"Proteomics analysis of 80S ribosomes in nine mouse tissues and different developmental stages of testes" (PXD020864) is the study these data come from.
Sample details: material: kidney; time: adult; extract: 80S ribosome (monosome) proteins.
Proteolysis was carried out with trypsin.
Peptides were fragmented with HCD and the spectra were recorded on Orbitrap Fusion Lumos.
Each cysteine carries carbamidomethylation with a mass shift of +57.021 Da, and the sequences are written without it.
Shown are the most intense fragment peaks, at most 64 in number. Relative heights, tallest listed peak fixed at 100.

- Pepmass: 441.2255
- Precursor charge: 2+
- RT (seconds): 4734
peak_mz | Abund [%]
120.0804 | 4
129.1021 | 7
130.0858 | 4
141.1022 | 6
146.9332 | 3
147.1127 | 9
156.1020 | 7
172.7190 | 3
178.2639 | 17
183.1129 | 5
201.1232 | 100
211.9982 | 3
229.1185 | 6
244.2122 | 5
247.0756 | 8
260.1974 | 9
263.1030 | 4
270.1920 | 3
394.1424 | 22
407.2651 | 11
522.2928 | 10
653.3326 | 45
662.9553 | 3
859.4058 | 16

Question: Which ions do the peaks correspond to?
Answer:
a2: 201.1232
y5: 653.3326
int. MDF: 394.1424
y3: 407.2651
y4: 522.2928
y1: 147.1127
y2: 260.1974
int. MD: 247.0756
y1-H2O: 129.1021
b2: 229.1185
int. DF: 263.1030
Imm-F: 120.0804
y1-NH3: 130.0858

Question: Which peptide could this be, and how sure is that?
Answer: DIMDFLK
Probability: 0.99
Other possibilities: n/a